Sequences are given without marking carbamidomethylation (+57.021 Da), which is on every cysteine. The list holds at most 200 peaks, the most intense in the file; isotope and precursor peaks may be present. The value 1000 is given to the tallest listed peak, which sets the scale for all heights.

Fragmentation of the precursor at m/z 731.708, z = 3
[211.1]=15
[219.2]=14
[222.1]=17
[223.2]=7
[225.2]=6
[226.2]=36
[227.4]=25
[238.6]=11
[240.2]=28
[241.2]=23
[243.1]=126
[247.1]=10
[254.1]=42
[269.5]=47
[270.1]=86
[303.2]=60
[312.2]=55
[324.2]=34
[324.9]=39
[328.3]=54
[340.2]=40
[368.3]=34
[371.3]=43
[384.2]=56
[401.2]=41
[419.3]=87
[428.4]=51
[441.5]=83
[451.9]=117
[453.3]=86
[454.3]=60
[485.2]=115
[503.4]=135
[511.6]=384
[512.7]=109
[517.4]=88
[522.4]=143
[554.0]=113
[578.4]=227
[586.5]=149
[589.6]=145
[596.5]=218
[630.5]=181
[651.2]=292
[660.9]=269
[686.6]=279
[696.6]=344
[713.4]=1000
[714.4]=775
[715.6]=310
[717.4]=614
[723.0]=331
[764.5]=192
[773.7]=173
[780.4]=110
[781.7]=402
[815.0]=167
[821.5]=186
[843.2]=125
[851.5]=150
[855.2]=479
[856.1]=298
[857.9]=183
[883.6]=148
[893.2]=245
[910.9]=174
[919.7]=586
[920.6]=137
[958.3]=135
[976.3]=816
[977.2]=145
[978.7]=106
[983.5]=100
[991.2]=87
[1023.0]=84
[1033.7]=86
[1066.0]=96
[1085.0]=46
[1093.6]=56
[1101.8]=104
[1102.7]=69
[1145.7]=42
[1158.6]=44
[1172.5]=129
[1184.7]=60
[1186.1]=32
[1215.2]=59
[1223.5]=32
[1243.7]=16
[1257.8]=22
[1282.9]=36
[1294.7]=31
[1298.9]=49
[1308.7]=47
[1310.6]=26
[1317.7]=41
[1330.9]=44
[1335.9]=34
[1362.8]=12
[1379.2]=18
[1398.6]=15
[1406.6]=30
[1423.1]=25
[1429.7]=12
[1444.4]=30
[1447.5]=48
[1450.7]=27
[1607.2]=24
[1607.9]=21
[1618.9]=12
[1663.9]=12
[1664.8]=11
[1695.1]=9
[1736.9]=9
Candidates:
1. [Delta:H(2)C(2)]-TDLEM[Oxidation]QIEGLKEELAYLR (prob. 80%)
2. none of these (prob. 20%)
Observed mass: 2192.102 Da
Fragment ions: [(976.3, "y16 2+"), (717.4, "y12 2+"), (919.7, "y15 2+"), (855.2, "y14 2+"), (781.7, "y13 2+"), (511.6, "y8 2+"), (651.2, "b11 2+ or y16 3+"), (660.9, "y11 2+"), (596.5, "y10 2+"), (764.5, "y6"), (522.4, "y4"), (1172.5, "b10"), (243.1, "b2"), (485.2, "b4"), (270.1, "y2-H2O"), (1033.7, "y17 2+"), (328.3, "a3"), (1429.7, "b12")]

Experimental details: The sample originates from Arabidopsis thaliana. Digestion protease: trypsin. Instrument = LTQ Orbitrap Velos. Fragment m/z values are accurate only to about 0.5.